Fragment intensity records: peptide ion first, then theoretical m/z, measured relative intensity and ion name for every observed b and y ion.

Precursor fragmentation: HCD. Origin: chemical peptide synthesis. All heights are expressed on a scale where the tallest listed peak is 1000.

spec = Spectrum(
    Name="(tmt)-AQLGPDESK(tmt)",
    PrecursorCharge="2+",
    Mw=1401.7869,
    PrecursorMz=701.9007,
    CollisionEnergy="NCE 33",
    peaks=[(301.207,500,"b1"),(376.276,310,"y1"),(429.266,830,"b2"),(431.229,60,"y6++"),(463.308,360,"y2"),(542.350,570,"b3"),(592.350,610,"y3"),(599.371,390,"b4"),(804.430,410,"y5"),(811.451,540,"b6"),(861.452,1000,"y6"),(974.536,450,"y7"),(1027.526,100,"b8"),(1102.594,110,"y8")]
)

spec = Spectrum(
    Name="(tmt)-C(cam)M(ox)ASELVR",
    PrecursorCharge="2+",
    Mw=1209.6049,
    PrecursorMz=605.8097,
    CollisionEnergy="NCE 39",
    peaks=[(175.119,1000,"y1"),(274.187,80,"y2"),(387.271,260,"y3"),(390.201,280,"b1"),(516.314,70,"y4"),(537.236,50,"b2"),(603.346,100,"y5"),(608.273,40,"b3"),(674.383,200,"y6"),(695.305,30,"b4"),(824.348,130,"b5"),(937.432,40,"b6")]
)

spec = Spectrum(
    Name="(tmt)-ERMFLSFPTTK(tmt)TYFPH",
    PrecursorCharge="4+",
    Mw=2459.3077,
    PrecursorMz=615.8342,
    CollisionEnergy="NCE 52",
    peaks=[(156.077,1000,"y1"),(253.130,210,"y2"),(258.161,140,"b2++"),(323.681,40,"b3++"),(359.213,60,"b1"),(397.215,80,"b4++"),(453.757,50,"b5++"),(497.273,140,"b6++"),(515.314,30,"b2"),(561.811,10,"y7++"),(570.807,60,"b7++"),(619.334,10,"b8++"),(793.423,20,"b4"),(906.507,20,"b5"),(949.534,10,"b12++"),(993.539,30,"b6"),(1140.607,10,"b7")]
)

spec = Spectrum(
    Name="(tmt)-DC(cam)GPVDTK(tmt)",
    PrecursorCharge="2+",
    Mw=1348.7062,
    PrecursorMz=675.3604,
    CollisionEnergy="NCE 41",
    peaks=[(345.197,470,"b1"),(376.276,270,"y1"),(477.323,1000,"y2"),(505.228,310,"b2"),(562.249,340,"b3"),(592.350,250,"y3"),(659.302,60,"b4"),(758.370,160,"b5"),(788.472,230,"y5"),(845.493,190,"y6"),(873.397,820,"b6"),(1005.524,190,"y7")]
)

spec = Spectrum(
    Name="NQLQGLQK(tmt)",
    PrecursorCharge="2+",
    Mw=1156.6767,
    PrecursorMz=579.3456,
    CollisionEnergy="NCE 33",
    peaks=[(243.109,760,"b2"),(356.193,300,"b3"),(376.276,360,"y1"),(504.334,440,"y2"),(617.418,200,"y3"),(674.440,1000,"y4"),(802.498,470,"y5"),(915.582,280,"y6")]
)

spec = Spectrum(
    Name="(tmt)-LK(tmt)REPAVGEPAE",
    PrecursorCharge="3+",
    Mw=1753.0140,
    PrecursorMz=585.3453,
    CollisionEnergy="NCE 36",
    peaks=[(148.060,210,"y1"),(219.098,140,"y2"),(316.150,380,"y3"),(343.254,10,"b1"),(428.810,20,"b3++"),(493.332,80,"b4++"),(541.858,10,"b5++"),(577.377,130,"b6++"),(626.911,100,"b7++"),(655.421,230,"b8++"),(700.512,10,"b2"),(719.943,1000,"b9++"),(768.469,70,"b10++"),(803.988,90,"b11++")]
)

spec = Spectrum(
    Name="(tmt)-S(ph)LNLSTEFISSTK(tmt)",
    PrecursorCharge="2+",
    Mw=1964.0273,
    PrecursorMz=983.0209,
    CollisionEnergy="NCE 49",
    peaks=[(376.276,1000,"y1"),(397.169,410,"b1"),(477.323,450,"y2"),(564.355,390,"y3"),(624.296,180,"b3"),(651.387,500,"y4"),(737.380,40,"b4"),(764.472,120,"y5"),(911.540,70,"y6")]
)

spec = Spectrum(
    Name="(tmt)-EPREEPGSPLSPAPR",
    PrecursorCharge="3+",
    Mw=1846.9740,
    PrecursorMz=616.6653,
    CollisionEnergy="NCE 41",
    peaks=[(175.119,170,"y1"),(220.634,20,"y4++"),(272.172,170,"y2"),(306.687,160,"b3++"),(343.209,40,"y3"),(359.213,550,"b1"),(369.219,30,"y7++"),(371.208,90,"b4++"),(435.730,300,"b5++"),(440.262,370,"y4"),(456.266,40,"b2"),(484.256,130,"b6++"),(512.767,90,"b7++"),(527.294,400,"y5"),(556.283,450,"b8++"),(604.809,110,"b9++"),(640.378,230,"y6"),(661.351,290,"b10++"),(696.865,30,"y13++"),(704.867,450,"b11++"),(737.430,620,"y7"),(745.392,940,"y14++"),(753.393,80,"b12++"),(788.912,110,"b13++"),(824.462,140,"y8"),(870.452,80,"b5"),(881.484,230,"y9"),(978.537,1000,"y10"),(1024.526,40,"b7"),(1107.579,110,"y11"),(1111.558,110,"b8"),(1236.622,130,"y12"),(1408.727,30,"b11")]
)